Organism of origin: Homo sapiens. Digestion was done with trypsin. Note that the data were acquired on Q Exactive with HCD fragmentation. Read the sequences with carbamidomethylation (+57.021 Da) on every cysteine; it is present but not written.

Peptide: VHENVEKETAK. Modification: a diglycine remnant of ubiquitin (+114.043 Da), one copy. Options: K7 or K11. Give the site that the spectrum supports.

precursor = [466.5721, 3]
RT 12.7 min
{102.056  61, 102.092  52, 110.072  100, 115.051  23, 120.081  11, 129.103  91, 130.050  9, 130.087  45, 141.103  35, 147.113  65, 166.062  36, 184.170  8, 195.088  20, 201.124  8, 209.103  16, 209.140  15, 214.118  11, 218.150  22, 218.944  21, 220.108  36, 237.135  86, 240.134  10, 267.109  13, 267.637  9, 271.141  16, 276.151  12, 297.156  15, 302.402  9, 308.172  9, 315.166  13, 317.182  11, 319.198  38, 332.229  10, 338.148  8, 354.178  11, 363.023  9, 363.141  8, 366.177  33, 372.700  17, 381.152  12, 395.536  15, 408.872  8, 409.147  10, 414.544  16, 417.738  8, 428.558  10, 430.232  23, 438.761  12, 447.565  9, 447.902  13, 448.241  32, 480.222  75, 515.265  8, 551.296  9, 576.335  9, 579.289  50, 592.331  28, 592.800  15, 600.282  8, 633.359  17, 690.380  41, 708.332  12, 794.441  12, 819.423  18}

site: K7 | peptide: VHENVEK(gg)ETAK. When tested against y(1) at 147.113, y(3) at 319.198 and y(4) at 448.241, the placement at K7 holds and the placement at K11 does not.

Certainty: 0.99
Peak identities:
y(1)	147.11
y(2)	218.15
y(3)	319.20
y(4)	448.24
y(5)	690.38
y(6)	819.42
b(2)	237.14
b(3)	366.18
b(4)	480.22
b(5)	579.29
b(6)	708.33
y(1)-H2O	129.10
y(1)-NH3	130.09
y(2)-NH3	201.12
y(4)-H2O	430.23
a(2)	209.14
a(5)	551.30
internal NV	214.12
internal HE	267.11
internal HEN-H2O	363.14
internal HEN	381.15
imm(E)	102.06
imm(H)	110.07